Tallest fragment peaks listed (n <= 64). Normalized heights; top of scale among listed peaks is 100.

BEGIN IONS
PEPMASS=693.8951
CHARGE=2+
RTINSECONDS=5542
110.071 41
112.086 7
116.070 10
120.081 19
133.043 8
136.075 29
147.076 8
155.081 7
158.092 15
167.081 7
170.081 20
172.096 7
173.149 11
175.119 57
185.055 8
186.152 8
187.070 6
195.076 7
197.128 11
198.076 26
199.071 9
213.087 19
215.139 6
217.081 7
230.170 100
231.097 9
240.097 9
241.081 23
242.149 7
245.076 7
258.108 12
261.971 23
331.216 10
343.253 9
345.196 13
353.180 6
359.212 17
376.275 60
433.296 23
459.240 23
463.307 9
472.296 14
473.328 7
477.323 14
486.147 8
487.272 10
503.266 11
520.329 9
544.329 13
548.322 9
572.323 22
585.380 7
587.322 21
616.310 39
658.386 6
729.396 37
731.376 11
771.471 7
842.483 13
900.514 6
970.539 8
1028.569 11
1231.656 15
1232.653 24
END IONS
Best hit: [+229.1629]-EQEILQLER - 99%
Modified residues: a TMT 6/10/11-plex tag on the N-terminus; Chemical formula: C57[13C]4H104N15[15N]O20; Mass error: +2.8 ppm; Species: Homo sapiens; Precursor neutral mass: 1385.776 Da; Stretches of unproven order: L7-E8
Ion assignments: 230.170 whole tag | 175.119 y1 | 616.310 b3 | 729.396 b4 | 359.212 b1 | 158.092 y1-NH3 | 842.483 b5 | 1028.569 y8 | 331.216 a1 | 487.272 b2 | 970.539 b6 | 771.471 y6 | 112.086 immonium R-NH3 | 900.514 y7 | 658.386 y5

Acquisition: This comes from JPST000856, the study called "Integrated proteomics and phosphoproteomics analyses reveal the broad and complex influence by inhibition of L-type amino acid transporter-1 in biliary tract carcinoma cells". This one is from Homo sapiens. Recorded for this sample: strain: HuCCT1; material: biliary tract cancer cells; extract: whole proteome. The proteins were cleaved with trypsin. Analysis was carried out on Q Exactive.